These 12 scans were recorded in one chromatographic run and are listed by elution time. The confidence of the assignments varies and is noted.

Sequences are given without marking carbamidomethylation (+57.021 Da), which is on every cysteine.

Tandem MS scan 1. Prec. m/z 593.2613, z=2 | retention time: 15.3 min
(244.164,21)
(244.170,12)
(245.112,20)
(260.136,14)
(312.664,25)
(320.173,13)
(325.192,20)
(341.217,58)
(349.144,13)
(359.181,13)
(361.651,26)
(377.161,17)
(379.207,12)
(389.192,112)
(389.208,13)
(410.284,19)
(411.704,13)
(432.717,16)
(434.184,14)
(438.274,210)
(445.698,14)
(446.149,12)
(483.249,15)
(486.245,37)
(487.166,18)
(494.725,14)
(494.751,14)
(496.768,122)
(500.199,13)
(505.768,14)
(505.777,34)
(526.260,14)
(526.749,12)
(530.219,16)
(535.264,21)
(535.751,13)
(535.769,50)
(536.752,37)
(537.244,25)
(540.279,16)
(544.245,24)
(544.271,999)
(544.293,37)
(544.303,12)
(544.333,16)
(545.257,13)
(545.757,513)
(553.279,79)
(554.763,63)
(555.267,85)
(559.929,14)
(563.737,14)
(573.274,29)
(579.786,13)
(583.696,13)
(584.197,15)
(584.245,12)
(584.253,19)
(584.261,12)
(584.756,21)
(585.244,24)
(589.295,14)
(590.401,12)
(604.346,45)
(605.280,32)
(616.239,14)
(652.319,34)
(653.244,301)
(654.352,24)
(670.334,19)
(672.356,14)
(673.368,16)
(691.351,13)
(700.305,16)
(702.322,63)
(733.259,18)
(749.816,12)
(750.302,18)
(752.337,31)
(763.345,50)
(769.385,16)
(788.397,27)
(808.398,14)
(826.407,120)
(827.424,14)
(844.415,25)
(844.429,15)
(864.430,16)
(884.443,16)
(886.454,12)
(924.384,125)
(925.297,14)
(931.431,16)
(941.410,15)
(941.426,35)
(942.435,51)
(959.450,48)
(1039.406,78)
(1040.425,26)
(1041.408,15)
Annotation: 245.112 y2-NH3, 325.192 b3-H3PO4, 377.161 y3, 434.184 y4, 438.274 b4-H3PO4, 544.271 p-H3PO4++, 584.253 p-H2O++, 584.756 p-NH3++, 605.280 b5-H2O, 654.352 b6-H3PO4, 752.337 b6, 763.345 y7, 826.407 b8-H3PO4, 924.384 b8, 931.431 y9-H3PO4, 941.426 b9-H3PO4, 1039.406 b9
Best match: RVS[Phospho]ISEGDDK
Certainty: 0.99
Alternatives: n/a
Modified residues: phosphorylation on S3 | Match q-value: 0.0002

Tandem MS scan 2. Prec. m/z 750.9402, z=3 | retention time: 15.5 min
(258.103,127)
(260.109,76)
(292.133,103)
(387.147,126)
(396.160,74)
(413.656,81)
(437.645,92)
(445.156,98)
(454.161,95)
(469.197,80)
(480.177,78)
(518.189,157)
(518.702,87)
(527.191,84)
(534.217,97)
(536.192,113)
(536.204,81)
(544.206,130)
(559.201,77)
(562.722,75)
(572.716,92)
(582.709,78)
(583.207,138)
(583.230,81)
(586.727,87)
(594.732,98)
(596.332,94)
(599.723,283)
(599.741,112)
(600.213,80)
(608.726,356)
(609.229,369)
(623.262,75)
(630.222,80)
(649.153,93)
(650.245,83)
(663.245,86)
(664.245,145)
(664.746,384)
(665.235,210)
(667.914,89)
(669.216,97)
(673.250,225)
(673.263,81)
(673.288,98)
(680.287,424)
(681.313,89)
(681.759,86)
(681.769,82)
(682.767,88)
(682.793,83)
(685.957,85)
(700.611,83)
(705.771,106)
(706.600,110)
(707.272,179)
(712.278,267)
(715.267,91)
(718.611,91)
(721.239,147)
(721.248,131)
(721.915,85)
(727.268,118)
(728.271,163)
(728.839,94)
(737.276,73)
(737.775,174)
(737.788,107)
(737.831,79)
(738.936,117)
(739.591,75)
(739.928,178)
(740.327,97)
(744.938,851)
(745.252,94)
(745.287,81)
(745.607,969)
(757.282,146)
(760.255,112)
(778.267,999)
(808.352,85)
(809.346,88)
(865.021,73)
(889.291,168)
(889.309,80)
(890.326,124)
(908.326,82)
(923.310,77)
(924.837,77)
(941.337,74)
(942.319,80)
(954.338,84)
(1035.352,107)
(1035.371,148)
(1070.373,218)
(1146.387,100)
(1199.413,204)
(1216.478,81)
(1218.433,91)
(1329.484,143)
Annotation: 413.656 b6-NH3++, 445.156 y7-NH3++, 469.197 y8-H3PO4++, 518.189 y8++, 544.206 b8++, 582.709 y9++, 599.723 b9-H2O++, 600.213 b9-NH3++, 608.726 b9++, 609.229 b9++ M+1, 623.262 y5-H3PO4, 664.245 b10-H2O++, 664.746 b10-NH3++, 673.250 b10++, 680.287 y6-H3PO4, 721.248 y5, 728.271 b11-H2O++, 737.276 b11++, 744.938 p-H2O+++, 745.252 p-NH3+++, 757.282 b12-NH3++, 760.255 y6-H2O, 778.267 y6, 808.352 y7-H3PO4, 889.291 y7-NH3, 941.337 b7-NH3, 1035.371 y8, 1070.373 b8-NH3, 1146.387 y9-H2O, 1199.413 b9-NH3
Best match: QVTRDY[Phospho]DEEEQGYDS[Phospho]EK
Certainty: 0.80
Alternatives: QVTRDY[Phospho]DEEEQGY[Phospho]DSEK (prob. 0.10)
Positional isomers that this scan does not fully resolve.

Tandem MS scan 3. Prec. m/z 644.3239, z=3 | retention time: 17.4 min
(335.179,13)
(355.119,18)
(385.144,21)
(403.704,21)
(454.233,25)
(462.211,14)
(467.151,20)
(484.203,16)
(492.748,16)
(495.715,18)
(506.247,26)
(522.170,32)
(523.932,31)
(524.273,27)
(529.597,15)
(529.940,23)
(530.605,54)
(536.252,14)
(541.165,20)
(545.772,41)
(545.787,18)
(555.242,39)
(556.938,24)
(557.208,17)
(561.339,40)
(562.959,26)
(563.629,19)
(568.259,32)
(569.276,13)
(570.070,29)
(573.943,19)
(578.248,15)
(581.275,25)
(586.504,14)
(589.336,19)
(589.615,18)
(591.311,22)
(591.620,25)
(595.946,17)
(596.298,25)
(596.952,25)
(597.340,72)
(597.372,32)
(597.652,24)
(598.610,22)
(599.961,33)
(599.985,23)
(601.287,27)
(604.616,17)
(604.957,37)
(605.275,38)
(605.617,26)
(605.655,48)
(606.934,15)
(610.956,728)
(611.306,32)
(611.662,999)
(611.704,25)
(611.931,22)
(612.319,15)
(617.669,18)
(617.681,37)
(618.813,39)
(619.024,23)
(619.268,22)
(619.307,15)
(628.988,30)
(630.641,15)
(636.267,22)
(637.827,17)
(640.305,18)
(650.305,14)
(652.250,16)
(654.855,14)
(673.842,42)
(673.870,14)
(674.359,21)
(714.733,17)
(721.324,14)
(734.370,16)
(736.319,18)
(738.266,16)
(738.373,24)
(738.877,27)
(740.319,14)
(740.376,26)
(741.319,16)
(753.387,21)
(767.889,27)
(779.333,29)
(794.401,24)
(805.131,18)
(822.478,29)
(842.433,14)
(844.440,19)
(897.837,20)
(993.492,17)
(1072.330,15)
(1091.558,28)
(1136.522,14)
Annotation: 506.247 b9-H3PO4++, 555.242 b9++, 597.340 y11++, 597.372 y5, 611.662 p-H3PO4+++, 618.813 b12-H3PO4++, 640.305 b6-H3PO4, 654.855 y12++, 736.319 b13++, 794.401 b15-H3PO4++, 822.478 y8
Best match: AVS[Phospho]REDSQRPGAHLTVK
Certainty: 0.90
Alternatives: n/a
Modified residues: phosphorylation on S3 | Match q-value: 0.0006

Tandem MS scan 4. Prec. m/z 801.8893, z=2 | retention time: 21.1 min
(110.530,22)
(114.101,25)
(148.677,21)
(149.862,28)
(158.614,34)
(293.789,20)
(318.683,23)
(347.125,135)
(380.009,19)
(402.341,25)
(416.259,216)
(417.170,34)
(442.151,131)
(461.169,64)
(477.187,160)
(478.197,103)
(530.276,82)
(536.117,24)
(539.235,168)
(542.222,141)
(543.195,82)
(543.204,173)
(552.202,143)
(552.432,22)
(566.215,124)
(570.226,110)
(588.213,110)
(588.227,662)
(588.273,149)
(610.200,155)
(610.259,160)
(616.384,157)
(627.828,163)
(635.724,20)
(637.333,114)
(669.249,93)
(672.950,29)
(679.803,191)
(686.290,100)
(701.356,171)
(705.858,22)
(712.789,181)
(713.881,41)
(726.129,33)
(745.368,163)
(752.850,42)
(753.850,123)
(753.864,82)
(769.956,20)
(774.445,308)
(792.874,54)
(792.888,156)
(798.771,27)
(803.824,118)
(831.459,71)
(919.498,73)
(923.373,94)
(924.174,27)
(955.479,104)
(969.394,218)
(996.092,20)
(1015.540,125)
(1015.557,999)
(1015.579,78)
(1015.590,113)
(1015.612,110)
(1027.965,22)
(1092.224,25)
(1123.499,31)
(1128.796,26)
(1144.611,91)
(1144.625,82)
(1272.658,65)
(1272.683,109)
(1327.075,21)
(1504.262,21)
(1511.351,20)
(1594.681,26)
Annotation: 416.259 y3, 442.151 b4-H2O, 570.226 b5-H2O, 588.227 b5, 616.384 y5, 627.828 y12-H2O++, 701.356 y13++, 774.445 y7, 792.888 p-H2O++, 831.459 y8, 969.394 b10-H2O, 1015.557 y10, 1272.658 y12
Best match: NSEEQPSGGTTVLQR
Certainty: 0.98
Alternatives: n/a
Modified residues: none | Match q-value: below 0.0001

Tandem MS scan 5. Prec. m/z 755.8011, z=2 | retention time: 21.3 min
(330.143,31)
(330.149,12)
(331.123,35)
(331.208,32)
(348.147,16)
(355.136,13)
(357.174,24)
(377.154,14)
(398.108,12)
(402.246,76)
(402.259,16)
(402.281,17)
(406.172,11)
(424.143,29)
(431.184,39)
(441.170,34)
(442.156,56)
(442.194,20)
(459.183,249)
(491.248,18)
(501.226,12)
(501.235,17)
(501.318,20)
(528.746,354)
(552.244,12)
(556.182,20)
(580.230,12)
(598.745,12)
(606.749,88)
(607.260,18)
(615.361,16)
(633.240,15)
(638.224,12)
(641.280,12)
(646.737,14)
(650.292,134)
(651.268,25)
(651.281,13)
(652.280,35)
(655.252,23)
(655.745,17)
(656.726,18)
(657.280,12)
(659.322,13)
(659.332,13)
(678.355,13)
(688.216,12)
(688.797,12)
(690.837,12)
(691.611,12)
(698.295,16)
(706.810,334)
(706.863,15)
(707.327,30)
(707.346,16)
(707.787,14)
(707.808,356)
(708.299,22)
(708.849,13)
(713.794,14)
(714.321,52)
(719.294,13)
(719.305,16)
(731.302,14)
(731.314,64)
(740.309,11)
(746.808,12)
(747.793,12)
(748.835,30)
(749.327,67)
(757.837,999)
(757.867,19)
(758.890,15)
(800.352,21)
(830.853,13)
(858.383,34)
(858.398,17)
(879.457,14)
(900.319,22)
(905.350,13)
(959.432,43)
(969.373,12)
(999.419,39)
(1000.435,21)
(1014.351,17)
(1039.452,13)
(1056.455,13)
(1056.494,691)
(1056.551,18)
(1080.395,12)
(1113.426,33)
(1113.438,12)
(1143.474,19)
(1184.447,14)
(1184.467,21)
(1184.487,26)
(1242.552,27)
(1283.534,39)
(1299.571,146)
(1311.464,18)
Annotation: 357.174 b4-H3PO4, 491.248 y4, 501.226 b6-H3PO4, 606.749 y11-H3PO4++, 646.737 y11-H2O++, 651.281 y5, 655.745 y11++, 706.810 p-H3PO4++, 746.808 p-H2O++, 999.419 y8, 1056.455 y9, 1143.474 y10
Best match: SLS[Phospho]SGSNFCSEQK
Certainty: 0.70
Alternatives: SLSS[Phospho]GSNFCSEQK (prob. 0.15); S[Phospho]LSSGSNFCSEQK (prob. 0.05)
Positional isomers that this scan does not fully resolve.

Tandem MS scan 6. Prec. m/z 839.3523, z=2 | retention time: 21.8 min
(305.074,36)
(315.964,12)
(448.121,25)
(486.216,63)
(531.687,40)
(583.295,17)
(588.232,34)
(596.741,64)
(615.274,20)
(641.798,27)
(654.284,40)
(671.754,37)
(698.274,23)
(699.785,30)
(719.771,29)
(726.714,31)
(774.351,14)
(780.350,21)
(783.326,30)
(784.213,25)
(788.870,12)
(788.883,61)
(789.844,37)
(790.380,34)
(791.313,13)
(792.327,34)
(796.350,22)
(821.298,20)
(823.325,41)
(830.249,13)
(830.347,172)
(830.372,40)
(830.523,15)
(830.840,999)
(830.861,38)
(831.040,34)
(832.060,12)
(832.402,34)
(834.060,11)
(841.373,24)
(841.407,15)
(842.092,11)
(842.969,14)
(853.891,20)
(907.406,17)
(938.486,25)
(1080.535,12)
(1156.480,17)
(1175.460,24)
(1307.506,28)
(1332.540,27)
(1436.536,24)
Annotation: 486.216 b4, 531.687 y7-NH3++, 588.232 y8-NH3++, 596.741 y8++, 830.347 p-H2O++, 830.840 p-NH3++, 1175.460 y8-NH3, 1307.506 y9, 1436.536 y10
Best match: QLEDLSY[Phospho]CREER
Certainty: 0.85
Alternatives: something else (prob. 0.15)
Modified residues: phosphorylation on Y7

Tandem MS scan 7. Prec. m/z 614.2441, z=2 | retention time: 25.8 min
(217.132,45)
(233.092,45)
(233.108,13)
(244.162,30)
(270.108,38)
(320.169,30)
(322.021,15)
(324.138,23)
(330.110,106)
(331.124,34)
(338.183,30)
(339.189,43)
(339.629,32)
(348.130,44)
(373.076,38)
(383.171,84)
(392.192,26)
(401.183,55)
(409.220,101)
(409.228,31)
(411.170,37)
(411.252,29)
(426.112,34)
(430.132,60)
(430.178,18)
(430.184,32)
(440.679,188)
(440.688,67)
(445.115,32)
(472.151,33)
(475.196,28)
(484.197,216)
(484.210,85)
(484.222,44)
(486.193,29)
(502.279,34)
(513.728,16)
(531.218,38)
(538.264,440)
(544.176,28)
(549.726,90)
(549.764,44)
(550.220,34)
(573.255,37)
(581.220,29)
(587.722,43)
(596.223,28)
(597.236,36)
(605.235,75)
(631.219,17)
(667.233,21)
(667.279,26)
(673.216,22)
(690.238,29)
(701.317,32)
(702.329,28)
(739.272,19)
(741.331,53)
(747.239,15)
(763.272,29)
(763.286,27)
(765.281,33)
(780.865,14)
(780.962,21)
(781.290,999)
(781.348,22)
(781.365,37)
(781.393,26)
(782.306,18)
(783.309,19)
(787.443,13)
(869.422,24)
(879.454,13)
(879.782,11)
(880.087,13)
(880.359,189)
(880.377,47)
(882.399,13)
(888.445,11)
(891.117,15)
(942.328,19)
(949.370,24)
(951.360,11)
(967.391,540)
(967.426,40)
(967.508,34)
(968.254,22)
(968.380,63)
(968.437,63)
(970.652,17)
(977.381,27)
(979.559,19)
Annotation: 233.092 a2, 330.110 b3-H2O, 338.183 y2, 392.192 y3-NH3, 409.220 y3, 440.688 y6++, 472.151 int. VY[Phospho]E, 475.196 y7-H2O++, 484.197 y7++, 538.264 y4, 549.726 y8++, 605.235 p-H2O++, 763.286 y5-H2O, 781.290 y5, 880.359 y6, 949.370 y7-H2O, 967.391 y7
Best match: EMSVY[Phospho]EAYR
Certainty: 0.99
Alternatives: n/a
Modified residues: phosphorylation on Y5 | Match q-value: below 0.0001

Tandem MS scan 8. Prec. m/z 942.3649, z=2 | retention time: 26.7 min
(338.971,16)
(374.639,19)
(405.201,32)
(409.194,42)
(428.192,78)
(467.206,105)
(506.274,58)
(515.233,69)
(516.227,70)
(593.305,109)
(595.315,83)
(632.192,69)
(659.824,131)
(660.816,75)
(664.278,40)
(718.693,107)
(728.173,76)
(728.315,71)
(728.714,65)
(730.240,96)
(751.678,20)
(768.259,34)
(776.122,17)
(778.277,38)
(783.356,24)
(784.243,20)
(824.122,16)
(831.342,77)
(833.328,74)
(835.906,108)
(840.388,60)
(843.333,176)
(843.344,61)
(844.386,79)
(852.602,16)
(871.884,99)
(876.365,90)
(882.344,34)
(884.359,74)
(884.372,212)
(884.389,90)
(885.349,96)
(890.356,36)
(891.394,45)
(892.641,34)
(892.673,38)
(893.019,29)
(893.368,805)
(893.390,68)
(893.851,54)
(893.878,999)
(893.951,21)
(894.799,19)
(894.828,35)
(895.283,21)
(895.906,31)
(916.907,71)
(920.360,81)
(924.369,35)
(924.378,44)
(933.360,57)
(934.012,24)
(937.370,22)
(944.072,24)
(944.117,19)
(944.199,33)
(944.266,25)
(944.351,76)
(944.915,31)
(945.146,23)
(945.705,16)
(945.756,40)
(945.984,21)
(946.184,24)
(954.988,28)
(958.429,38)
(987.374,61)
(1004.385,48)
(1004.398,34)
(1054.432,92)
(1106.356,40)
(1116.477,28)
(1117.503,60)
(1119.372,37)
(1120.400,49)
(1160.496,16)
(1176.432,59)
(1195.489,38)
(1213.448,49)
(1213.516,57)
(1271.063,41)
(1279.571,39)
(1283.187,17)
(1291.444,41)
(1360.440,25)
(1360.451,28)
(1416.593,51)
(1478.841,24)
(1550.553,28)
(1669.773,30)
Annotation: 506.274 y4, 593.305 y5, 768.259 b7, 840.388 b9-H3PO4, 843.344 y16-NH3++, 920.360 b9-H2O, 933.360 p-H2O++, 1116.477 y10, 1360.440 b13-H2O
Best match: T[Phospho]HSTSSSLGS[Phospho]GESPFSR
Certainty: 0.40
Alternatives: THS[Phospho]TSSSLGS[Phospho]GESPFSR (prob. 0.15); THSTSSS[Phospho]LGS[Phospho]GESPFSR (prob. 0.10); THSTS[Phospho]SSLGS[Phospho]GESPFSR (prob. 0.10); something else (prob. 0.25)
Positional isomers that this scan does not fully resolve.

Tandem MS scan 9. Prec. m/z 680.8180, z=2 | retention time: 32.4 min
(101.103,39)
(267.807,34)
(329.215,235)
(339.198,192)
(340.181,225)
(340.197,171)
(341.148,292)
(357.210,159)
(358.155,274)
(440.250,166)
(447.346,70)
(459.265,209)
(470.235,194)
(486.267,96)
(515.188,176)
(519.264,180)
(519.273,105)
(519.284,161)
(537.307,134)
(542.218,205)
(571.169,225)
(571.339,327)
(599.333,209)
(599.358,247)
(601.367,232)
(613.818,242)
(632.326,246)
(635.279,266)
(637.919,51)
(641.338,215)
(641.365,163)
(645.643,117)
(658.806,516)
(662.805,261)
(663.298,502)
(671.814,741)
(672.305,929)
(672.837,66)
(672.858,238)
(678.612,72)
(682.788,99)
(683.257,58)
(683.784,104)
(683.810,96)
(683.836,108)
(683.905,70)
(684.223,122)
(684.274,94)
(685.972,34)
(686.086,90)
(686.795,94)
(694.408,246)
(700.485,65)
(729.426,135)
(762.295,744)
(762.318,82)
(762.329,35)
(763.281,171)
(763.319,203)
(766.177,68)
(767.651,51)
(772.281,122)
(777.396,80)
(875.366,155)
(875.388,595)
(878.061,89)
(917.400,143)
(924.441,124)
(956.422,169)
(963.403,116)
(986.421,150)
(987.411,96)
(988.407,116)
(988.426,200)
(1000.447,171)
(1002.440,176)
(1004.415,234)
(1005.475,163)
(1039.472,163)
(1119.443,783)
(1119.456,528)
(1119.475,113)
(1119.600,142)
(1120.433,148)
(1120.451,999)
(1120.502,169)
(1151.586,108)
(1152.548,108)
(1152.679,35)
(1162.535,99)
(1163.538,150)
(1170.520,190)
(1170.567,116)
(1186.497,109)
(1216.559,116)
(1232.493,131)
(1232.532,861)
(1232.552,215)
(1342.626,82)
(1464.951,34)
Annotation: 329.215 a3, 339.198 b3-H2O, 340.181 b3-NH3, 357.210 b3, 515.188 int. LY[Phospho]GT, 519.264 y4, 571.339 a5, 599.333 b5, 671.814 p-H2O++, 672.305 p-NH3++, 762.295 y5, 875.388 y6, 986.421 y7-H2O, 987.411 y7-NH3, 988.407 y7-NH3 M+1, 1000.447 b8, 1004.415 y7, 1119.456 y8, 1186.497 b9, 1232.532 y9
Best match: KLDELY[Phospho]GTWR
Certainty: 0.99
Alternatives: n/a
Modified residues: phosphorylation on Y6

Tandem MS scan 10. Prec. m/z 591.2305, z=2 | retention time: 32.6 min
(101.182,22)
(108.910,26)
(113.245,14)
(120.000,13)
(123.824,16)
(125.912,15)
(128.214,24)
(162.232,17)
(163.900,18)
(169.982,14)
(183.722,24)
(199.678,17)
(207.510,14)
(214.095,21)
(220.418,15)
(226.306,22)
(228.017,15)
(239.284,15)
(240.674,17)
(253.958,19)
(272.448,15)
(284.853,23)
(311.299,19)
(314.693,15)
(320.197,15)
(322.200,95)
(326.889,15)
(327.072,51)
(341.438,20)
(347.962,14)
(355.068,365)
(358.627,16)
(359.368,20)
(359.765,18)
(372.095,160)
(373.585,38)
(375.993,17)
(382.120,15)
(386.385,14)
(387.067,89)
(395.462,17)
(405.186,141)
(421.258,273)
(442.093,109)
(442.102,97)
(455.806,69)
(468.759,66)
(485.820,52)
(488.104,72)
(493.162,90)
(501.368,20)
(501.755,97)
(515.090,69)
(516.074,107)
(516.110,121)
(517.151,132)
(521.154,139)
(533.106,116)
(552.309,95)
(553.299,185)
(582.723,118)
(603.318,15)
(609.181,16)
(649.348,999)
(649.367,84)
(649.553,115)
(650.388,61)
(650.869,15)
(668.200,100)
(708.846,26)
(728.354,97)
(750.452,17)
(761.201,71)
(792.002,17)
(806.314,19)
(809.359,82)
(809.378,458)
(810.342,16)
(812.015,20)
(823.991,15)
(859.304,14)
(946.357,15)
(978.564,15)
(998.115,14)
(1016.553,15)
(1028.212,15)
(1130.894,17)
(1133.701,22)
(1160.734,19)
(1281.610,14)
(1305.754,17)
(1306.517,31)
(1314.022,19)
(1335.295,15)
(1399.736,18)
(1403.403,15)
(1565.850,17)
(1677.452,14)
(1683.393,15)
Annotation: 355.068 b2-H2O, 405.186 y6++, 421.258 y3, 515.090 b3-H2O, 533.106 b3, 582.723 p-NH3++, 649.348 y5, 761.201 b5, 809.378 y6
Best match: EY[Phospho]CPMVFR
Certainty: 0.90
Alternatives: n/a
Modified residues: phosphorylation on Y2 | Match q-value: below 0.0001

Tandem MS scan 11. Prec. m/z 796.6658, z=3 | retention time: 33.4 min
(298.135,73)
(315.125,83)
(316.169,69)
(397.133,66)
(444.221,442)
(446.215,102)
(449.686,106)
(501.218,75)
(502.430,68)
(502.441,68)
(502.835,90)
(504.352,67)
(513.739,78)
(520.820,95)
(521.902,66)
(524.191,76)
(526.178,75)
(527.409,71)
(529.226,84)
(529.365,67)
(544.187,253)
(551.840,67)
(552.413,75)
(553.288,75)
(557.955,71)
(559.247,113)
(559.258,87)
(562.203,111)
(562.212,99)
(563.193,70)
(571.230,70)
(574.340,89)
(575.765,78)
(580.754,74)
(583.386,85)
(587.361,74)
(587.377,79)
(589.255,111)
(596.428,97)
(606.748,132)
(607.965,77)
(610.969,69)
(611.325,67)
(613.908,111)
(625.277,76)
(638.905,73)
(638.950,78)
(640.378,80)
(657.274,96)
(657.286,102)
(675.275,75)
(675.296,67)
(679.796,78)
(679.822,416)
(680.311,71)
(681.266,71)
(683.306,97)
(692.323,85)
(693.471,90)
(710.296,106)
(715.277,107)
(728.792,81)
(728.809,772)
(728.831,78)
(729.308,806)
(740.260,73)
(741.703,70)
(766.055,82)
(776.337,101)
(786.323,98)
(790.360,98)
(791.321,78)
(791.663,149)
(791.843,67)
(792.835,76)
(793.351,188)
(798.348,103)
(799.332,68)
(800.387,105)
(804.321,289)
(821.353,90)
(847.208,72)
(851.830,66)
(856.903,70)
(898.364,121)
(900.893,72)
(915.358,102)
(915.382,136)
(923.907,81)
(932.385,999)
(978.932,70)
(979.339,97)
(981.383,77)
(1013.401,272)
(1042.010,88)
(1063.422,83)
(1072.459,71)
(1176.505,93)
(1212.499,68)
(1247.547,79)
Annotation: 444.221 y4, 449.686 y8++, 544.187 b5-H2O, 559.247 int. PFAQD, 562.203 b5, 571.230 y10++, 606.748 y11++, 657.274 b6-H2O, 675.275 b6, 679.822 y13-H3PO4++, 710.296 y6, 728.809 y13++, 729.308 y13++ M+1, 786.323 b7-H2O, 792.835 y14++, 800.387 y8-H3PO4, 804.321 b7, 898.364 y8, 915.358 b8-NH3, 932.385 b8, 1013.401 y9, 1176.505 b10, 1212.499 y11, 1247.547 b11
Best match: EESSELEQPFAQDTSS[Phospho]VGPDR
Certainty: 0.60
Alternatives: EESSELEQPFAQDTS[Phospho]SVGPDR (prob. 0.30); EESSELEQPFAQDT[Phospho]SSVGPDR (prob. 0.10)
Positional isomers that this scan does not fully resolve.

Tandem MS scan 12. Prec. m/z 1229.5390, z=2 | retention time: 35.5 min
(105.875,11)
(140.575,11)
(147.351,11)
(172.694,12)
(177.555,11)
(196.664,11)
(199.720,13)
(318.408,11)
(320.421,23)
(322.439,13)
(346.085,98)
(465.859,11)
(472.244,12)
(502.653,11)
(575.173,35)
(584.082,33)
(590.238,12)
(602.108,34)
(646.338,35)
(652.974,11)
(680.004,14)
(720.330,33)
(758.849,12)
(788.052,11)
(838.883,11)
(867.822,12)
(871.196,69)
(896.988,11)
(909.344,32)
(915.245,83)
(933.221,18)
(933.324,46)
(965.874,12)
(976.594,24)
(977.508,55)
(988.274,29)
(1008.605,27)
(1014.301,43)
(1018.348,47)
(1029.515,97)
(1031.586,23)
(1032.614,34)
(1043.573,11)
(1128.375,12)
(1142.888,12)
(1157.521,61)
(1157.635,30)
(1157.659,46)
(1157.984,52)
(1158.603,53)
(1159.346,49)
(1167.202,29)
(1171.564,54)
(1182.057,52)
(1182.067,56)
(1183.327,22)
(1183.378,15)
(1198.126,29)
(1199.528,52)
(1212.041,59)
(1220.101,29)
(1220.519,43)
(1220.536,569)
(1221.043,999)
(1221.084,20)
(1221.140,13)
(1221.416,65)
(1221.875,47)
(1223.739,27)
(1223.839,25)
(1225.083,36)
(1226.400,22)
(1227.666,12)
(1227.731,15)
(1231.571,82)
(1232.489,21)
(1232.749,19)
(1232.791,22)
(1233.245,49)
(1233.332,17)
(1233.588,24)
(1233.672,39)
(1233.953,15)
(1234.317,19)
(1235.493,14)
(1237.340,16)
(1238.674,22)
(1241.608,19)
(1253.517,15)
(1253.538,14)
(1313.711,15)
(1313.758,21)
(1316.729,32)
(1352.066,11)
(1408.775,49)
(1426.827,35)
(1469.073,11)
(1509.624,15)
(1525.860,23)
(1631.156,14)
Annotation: 575.173 b4, 646.338 y5, 933.221 b6, 1014.301 b7-H2O, 1029.515 y9, 1157.635 y10, 1220.536 p-H2O++, 1221.043 p-NH3++, 1238.674 y11-H2O, 1313.711 y12, 1408.775 y13-H2O, 1509.624 b12-NH3, 1525.860 y14
Best match: ETTY[Phospho]Y[Phospho]DVLGVKPNATQEELK
Certainty: 0.80
Alternatives: something else (prob. 0.20)

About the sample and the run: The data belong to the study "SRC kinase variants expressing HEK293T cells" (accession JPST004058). The specimen is from Homo sapiens. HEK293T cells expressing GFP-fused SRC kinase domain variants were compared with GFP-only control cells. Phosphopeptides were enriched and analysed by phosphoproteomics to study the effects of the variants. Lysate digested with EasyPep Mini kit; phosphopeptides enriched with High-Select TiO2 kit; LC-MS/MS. Experimental condition: strain: HEK293T; material: cell lysate; extract: TiO2 phosphopeptide enrichment. Proteolytic enzyme: trypsin.